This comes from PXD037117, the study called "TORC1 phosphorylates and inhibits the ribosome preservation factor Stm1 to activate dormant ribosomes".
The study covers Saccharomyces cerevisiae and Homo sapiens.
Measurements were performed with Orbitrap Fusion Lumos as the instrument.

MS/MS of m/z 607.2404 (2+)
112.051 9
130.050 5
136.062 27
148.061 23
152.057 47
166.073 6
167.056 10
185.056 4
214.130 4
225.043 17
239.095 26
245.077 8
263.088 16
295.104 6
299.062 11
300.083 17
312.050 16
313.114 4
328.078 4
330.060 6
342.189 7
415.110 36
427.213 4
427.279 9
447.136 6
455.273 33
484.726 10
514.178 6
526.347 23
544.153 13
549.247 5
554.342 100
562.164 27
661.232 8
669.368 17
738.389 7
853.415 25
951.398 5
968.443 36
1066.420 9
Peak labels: 554.342 b6, 968.443 b10-H3PO4, 455.273 b5, 562.164 y5-H3PO4, 853.415 b9-H3PO4, 148.061 y1, 526.347 a6, 669.368 b7, 263.088 y2, 484.726 b10-H3PO4²⁺, 427.279 a5, 1066.420 b10, 245.077 y2-H2O, 661.232 y6-H3PO4, 342.189 b4, 738.389 b8-H3PO4, 447.136 y4-H3PO4, 130.050 y1-H2O, 951.398 b9, 427.213 b9-H3PO4²⁺, 214.130 b2
Sequence: GRGALVDS(ph)DDE (secure, 99%)
Modifications: phosphorylation on S8
Elemental formula: C44H73N14O24P
Calculated mass: 1212.4660 Da
Backbone bonds with an ion: 7 of 10
Neutral mass: 1212.466 Da
Order not fixed by the main ion series: G1-R2, G3-A4, S8-D9